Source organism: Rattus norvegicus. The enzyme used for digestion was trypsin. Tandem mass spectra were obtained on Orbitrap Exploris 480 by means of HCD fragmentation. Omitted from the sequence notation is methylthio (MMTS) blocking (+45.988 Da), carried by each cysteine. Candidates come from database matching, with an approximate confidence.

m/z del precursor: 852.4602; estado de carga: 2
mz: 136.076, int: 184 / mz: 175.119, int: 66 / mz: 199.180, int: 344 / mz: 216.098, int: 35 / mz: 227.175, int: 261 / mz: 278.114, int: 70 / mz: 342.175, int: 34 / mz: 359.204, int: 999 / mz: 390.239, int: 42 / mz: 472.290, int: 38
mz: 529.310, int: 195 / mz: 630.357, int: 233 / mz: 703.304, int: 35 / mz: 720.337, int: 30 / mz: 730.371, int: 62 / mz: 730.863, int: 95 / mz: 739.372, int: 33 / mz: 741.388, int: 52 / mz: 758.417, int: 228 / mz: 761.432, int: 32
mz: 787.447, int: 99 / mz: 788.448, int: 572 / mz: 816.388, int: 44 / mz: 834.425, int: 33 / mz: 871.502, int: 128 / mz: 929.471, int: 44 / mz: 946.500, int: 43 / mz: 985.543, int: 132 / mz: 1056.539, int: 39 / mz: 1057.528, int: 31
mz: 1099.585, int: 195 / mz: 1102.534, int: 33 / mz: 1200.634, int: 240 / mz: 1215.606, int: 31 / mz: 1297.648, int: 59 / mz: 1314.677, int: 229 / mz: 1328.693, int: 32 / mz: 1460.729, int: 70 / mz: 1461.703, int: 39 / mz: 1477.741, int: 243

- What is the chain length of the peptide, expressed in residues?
  The peptide is 15 residues long.

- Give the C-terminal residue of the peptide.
  R = arginine.

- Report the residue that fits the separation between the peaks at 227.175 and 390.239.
  gap=163.064; residue=tyrosine (Y); residue mass=163.063

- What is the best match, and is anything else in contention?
  LIYNTNNLQTGIPSR
Confidence in the match: 0.99

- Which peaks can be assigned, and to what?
  136.08 Imm-Y
175.12 y1
199.18 a2
216.10 NT internal
227.18 b2
278.11 YN internal
342.18 y3-17
359.20 y3
390.24 b3
472.29 y4
529.31 y5
630.36 y6
730.37 y13-18^2
730.86 y13-17^2
739.37 y13^2
741.39 y7-17
758.42 y7
816.39 b7-17
871.50 y8
929.47 b8-17
946.50 b8
985.54 y9
1056.54 b9-18
1057.53 b9-17
1099.59 y10
1200.63 y11
1215.61 b11-17
1297.65 y12-17
1314.68 y12
1328.69 b12-17
1477.74 y13

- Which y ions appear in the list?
  y1, y3, y4, y5, y6, y7, y8, y9, y10, y11, y12 and y13.

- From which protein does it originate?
  Ig-like domain-containing protein (A0ABK0LJ33), residues 50 to 64; it is shared, with other genes numbering 5.

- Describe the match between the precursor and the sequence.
  The theoretical m/z is 852.4574, which gives an error of +3.3 ppm.